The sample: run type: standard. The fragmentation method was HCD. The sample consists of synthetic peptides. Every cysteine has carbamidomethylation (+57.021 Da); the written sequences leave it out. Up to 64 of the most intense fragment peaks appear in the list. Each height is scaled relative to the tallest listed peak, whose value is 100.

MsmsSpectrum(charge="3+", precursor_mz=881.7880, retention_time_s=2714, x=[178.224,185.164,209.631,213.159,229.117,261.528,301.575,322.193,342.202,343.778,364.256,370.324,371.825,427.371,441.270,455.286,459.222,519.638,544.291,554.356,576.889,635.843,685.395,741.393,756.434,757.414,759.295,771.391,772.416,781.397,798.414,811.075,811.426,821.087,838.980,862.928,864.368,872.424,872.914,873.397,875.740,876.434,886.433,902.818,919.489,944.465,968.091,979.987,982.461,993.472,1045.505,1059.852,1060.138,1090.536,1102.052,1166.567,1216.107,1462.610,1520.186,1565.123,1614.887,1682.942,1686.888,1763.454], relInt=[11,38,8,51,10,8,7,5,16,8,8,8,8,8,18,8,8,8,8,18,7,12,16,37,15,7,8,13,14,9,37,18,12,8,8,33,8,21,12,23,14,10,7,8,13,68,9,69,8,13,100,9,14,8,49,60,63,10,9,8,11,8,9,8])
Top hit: VIVELMAYENPNPECQSAIKPLK - 90%
Mods: only the fixed ones
Formula: C117H191N29O36S2
Calculated mass: 2642.3448 Da
Mass error: -1.0 ppm
Explained intensity: 64%
Precursor neutral mass: 2642.342 Da
Residues whose order the peaks leave open: V1-I2, P11-N12, P13-K23
Peaks accounted for: y11++ = 635.843, y13++ = 741.393, y14++ = 798.414, y15++ = 862.928, y16++ = 944.465, y17++ = 979.987, y18++ = 1045.505, y19++ = 1102.052, y20++ = 1166.567, y21++ = 1216.107, y21+++ = 811.075, b2+ = 213.159, b4+ = 441.270, b5+ = 554.356, b6+ = 685.395, b7+ = 756.434, b8+ = 919.489, a2+ = 185.164, internal-VE = 229.117, internal-IVE = 342.202, internal-IVEL = 455.286